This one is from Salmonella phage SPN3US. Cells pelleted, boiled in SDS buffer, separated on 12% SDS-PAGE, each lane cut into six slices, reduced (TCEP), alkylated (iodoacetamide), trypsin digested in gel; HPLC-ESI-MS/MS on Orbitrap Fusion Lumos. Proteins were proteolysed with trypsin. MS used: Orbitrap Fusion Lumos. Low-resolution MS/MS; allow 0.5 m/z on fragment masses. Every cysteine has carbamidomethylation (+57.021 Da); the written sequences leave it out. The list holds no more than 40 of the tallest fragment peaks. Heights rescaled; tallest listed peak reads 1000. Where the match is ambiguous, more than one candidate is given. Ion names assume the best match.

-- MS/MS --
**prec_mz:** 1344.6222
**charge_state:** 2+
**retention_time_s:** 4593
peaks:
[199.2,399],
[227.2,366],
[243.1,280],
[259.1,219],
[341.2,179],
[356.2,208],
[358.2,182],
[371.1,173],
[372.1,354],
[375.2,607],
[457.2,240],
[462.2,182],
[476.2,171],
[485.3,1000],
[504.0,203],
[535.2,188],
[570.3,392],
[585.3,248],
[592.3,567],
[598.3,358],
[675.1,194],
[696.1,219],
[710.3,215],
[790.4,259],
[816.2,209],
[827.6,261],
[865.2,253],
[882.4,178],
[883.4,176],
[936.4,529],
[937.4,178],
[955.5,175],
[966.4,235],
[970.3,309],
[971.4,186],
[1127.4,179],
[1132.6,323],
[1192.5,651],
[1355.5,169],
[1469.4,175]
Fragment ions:
| m/z | ion |
|---|---|
| 375.2 | y3 |
| 535.2 | y4 |
| 592.3 | y5 |
| 865.2 | y7 |
| 966.4 | y8 |
| 1192.5 | y10 |
| 1355.5 | y11 |
| 227.2 | b2 |
| 356.2 | b3 |
| 485.3 | b4 |
| 598.3 | b5 |
| 827.6 | b7 |
| 955.5 | b8 |
| 358.2 | y3-NH3 |
| 199.2 | a2 |
| 457.2 | a4 |
| 570.3 | a5 |
Top hit: LLEEIQTQYTNYPETCLGCPMK
Probability: 99%
Calculated mass: 2687.2281 Da | Matched intensity: 54% | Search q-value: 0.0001 | Taxon: Salmonella phage | Observed mass: 2687.230 Da | Order not fixed by the main ion series: Q6-T7, Y9-N11, P13-E14, C16-L17, P20-K22